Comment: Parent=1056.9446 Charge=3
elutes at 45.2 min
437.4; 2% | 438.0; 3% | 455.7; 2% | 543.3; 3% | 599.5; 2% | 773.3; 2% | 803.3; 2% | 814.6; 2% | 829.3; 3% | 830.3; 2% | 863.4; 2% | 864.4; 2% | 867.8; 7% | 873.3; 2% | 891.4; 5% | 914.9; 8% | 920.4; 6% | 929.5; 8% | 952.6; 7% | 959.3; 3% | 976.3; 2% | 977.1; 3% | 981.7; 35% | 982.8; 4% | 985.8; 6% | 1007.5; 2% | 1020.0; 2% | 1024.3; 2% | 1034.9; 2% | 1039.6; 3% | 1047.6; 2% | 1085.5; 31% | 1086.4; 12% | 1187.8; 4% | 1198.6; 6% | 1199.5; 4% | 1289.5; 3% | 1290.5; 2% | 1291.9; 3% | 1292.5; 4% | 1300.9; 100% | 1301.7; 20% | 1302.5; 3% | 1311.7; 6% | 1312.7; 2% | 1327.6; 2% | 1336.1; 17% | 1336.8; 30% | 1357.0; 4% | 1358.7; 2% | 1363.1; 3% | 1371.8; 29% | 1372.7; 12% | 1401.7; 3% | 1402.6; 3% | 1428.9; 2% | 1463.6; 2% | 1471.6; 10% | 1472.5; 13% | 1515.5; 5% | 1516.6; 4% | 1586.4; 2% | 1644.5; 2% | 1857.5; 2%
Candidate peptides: {"IISIAAPESQLEKTYNVIIPGKSLVELSR": "good"}
Chemical formula: C143H242N36O44; Theoretical neutral mass: 3167.7806 Da; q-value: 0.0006; Protein match: Beta sliding clamp (C8U37_11353, A0A2T5IIJ4); Protein's organism: Trichococcus patagoniensis; Measured neutral mass: 3167.812 Da
What each peak is: 803.3 = y7+; 1085.5 = y10+; 543.3 = y10++; 1198.6 = y11+; 1311.7 = y12+; 959.3 = y17++; 1187.8 = y21++; 1300.9 = y23++; 1336.1 = y24++; 1371.8 = y25++; 952.6 = y26+++; 1471.6 = y27++; 981.7 = y27+++; 929.5 = b17++; 864.4 = b9-H2O+; 920.4 = b17-H2O++; 1086.4 = y10+ 13C; 1199.5 = y11+ 13C; 1312.7 = y12+ 13C

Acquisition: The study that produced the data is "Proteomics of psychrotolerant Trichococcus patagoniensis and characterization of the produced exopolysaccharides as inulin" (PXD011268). The sample is from Trichococcus patagoniensis. Sample details: strain: DSM 18806T; material: cells; treatment: growth at 0 °C; extract: French press lysate, in-gel tryptic digest; fraction: gel slice c. The digest was prepared with trypsin. Which instrument and fragmentation? LTQ Orbitrap and CID. MS2 resolution: low (0.5 m/z tolerance).